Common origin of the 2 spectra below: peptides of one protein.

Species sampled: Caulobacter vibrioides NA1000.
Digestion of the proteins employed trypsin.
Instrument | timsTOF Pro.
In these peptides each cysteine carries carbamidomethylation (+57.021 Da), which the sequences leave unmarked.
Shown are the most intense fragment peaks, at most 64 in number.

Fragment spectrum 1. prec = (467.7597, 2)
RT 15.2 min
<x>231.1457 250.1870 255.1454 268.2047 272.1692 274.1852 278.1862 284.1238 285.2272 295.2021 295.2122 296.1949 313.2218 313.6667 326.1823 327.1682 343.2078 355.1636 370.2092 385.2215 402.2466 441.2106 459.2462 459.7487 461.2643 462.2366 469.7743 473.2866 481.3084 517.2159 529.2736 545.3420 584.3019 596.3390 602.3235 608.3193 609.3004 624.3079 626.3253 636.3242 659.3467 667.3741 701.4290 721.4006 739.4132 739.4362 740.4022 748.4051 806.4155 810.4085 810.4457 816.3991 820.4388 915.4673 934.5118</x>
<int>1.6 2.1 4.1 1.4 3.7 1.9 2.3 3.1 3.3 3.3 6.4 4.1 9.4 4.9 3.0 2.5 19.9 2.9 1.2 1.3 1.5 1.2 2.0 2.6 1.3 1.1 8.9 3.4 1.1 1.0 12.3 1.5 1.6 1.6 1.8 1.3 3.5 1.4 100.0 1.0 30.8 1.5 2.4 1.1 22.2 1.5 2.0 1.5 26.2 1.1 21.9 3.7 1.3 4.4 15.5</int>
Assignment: KFGEAQVR
How sure: 99%
Peak annotations:
274.1852  y2
385.2215  y3-NH3
402.2466  y3
459.2462  p-NH3^2+
462.2366  b4
473.2866  y4
602.3235  y5
659.3467  y6
806.4155  y7
934.5118  p

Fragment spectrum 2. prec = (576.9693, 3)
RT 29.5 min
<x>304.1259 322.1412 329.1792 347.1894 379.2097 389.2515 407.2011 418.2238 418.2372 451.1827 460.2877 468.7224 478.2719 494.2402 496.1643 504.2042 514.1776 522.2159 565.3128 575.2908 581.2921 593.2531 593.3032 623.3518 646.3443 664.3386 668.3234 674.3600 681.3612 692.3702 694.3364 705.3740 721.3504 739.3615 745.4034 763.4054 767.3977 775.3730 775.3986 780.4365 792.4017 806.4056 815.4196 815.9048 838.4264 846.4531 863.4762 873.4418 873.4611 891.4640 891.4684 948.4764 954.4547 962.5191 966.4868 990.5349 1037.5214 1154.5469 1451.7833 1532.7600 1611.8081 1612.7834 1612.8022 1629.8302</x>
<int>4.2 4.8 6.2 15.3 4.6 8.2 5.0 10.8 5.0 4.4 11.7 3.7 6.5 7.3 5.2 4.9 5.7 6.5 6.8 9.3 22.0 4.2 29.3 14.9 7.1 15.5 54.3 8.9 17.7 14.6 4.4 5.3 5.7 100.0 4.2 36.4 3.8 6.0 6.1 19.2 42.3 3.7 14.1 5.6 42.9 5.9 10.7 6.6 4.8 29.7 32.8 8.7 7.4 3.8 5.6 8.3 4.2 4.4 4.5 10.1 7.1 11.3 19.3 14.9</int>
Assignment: VPTAHSVAQVASYAEAK
How sure: 99%
Peak annotations:
304.1259  int ASY-H2O
322.1412  int ASY
329.1792  y3-H2O
347.1894  y3
407.2011  int PTAH
418.2238  y4
451.1827  int SYAE
575.2908  b6-H2O
581.2921  y5
593.3032  b6
668.3234  y6
674.3600  b7-H2O
692.3702  b7
721.3504  y7-H2O
739.3615  y7
745.4034  b8-H2O
763.4054  b8
806.4056  y16-H2O^2+
815.4196  y16^2+
838.4264  y8
863.4762  a9
873.4611  b9-H2O
891.4684  b9
948.4764  y9-H2O
966.4868  y9
990.5349  b10
1037.5214  y10
1532.7600  y15
1611.8081  y16-H2O
1612.8022  y16-NH3
1629.8302  y16

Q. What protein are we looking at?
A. Prolyl 4-hydroxylase, alpha subunit (CCNA_02912, A0A0H3CBT9).

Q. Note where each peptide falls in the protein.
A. KFGEAQVR (72-79), VPTAHSVAQVASYAEAK (212-228).

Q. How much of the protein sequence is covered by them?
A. 25 of 243 residues; coverage 10%.